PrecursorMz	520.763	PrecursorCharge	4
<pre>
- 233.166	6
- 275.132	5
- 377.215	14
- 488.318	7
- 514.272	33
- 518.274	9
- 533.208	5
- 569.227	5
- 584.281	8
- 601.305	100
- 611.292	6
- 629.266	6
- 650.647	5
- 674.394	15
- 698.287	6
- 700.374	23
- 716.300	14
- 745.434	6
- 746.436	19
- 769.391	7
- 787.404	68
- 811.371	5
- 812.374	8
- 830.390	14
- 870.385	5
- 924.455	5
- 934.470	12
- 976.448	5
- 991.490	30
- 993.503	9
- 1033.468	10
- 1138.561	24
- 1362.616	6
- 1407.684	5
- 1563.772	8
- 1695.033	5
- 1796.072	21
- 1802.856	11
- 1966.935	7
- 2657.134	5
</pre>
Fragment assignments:
233.166  a(2)
377.215  y(3)
514.272  y(4)
584.281  y(5)-NH3
601.305  y(5)
700.374  y(6)
769.391  y(7)-H2O
787.404  y(7)
811.371  b(7)-H2O
924.455  b(8)-H2O
934.470  y(8)
991.490  y(9)
1138.561  y(10)
1802.856  y(16)-NH3
1966.935  y(17)
Interpretation: LFQEHSSIFGFSVSHTTR
Confidence in the match: 0.99
Mods: none; Elemental formula: C94H138N26O28; Monoisotopic mass: 2079.0174 Da; Intensity explained: 63%; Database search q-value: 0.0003; Source protein: Guanylate kinase (Guk1, Q64520); Taxon: Mus musculus; Order not fixed by the main ion series: F2-I8, T16-R18

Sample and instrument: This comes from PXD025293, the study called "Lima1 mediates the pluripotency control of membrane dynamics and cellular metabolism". Organism of origin: Mus musculus. Recorded for this sample: treatment: proximity-dependent biotinylation of Lima1 interactors; extract: anti-biotin antibody enrichment of biotinylated peptides. The proteins had been digested by trypsin. Instrument of acquisition: timsTOF Pro. Where isotope peaks gave a fragment's charge, it was converted to its singly charged m/z.